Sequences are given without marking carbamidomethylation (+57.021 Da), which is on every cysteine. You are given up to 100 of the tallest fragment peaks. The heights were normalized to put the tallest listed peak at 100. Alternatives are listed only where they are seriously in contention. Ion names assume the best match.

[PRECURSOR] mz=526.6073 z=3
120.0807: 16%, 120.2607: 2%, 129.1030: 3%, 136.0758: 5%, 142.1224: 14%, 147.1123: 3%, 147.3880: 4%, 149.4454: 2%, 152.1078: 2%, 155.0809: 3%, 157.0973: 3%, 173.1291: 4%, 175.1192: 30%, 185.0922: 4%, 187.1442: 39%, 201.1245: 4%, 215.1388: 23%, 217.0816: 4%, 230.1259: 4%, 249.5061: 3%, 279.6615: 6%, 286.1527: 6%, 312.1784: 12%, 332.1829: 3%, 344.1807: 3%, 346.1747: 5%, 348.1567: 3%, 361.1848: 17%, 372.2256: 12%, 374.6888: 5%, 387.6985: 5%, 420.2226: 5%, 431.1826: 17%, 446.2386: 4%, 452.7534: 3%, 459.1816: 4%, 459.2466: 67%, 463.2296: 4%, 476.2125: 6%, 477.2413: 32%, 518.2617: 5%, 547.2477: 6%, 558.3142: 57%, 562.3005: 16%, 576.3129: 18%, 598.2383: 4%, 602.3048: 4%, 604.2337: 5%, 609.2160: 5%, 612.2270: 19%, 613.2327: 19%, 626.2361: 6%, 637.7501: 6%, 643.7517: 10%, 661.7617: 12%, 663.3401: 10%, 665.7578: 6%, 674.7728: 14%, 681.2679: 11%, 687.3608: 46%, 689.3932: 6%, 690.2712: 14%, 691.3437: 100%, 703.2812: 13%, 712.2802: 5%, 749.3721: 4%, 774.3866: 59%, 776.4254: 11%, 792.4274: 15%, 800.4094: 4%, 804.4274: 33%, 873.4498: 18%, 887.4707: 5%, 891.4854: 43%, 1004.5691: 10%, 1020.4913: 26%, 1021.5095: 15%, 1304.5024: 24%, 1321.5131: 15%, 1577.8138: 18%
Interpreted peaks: 175.12 -> y1, 312.18 -> y2, 459.25 -> y3, 230.13 -> y3++, 558.31 -> y4, 279.66 -> y4++, 687.36 -> y5, 344.18 -> y5++, 774.39 -> y6, 387.70 -> y6++, 887.47 -> y7, 562.30 -> b4, 691.34 -> b5, 346.17 -> b5++, 804.43 -> b6, 446.24 -> b7++, 1020.49 -> b8, 873.45 -> b7-H2O, 1577.81 -> p, 173.13 -> internal LS-CO, 201.12 -> internal LS, 217.08 -> internal SE, 286.15 -> internal RE, 120.08 -> imm F, 136.08 -> imm Y
Call: LREYELSEVFHR
Certainty: high
Mods: none; Theoretical neutral mass: 1576.7998 Da; Error: +0.2 ppm; Backbone bonds with an ion: 8 of 11; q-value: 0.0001; Order not shown by the fragments: L1-Y4

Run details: Species in the dataset: Spodoptera frugiperda and Trichoplusia ni. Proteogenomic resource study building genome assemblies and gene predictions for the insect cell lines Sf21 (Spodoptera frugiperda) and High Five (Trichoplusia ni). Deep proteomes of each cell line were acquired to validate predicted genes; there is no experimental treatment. The protease used was trypsin. These are deconvoluted peaks, so an ion of higher charge, the precursor included, can appear at its 1+ m/z.